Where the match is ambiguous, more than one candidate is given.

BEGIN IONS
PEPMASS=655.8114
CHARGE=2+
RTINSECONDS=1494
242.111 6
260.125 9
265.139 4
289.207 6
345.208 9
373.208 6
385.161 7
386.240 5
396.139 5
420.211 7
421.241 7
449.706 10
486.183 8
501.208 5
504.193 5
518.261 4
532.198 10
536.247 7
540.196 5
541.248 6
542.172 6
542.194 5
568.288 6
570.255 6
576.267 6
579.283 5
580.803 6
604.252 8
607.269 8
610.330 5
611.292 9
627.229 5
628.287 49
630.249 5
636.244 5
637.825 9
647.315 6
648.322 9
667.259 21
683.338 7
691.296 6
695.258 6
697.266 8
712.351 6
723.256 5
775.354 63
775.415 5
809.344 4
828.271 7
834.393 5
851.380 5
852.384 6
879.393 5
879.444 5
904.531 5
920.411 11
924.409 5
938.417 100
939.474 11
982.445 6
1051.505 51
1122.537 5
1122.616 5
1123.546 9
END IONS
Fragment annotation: y5 = 628.287, y6 = 775.354, y7 = 938.417, y8 = 1051.505, y9 = 1122.537, b3 = 260.125, b4 = 373.208, b6 = 683.338, y7-H2O = 920.411, b3-H2O = 242.111, b5-H2O = 518.261, internal-FSC(+57.02)H = 532.198
Best hit: STAIYFSC(+57.02)HPK
Posterior probability: 0.99
PTMs: carbamidomethylation on C8 | Calculated monoisotopic mass: 1309.6125 Da | Matched intensity: 48% | Backbone bonds with an ion: 5 of 10 | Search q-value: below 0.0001 | Precursor neutral mass: 1309.608 Da

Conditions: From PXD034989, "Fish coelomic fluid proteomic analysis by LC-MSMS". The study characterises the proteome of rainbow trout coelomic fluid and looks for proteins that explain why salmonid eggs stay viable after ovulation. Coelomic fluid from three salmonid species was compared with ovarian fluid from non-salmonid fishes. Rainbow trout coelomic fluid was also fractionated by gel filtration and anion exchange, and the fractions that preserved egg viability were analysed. Enzyme used for proteolysis: trypsin. Recorded on timsTOF Pro.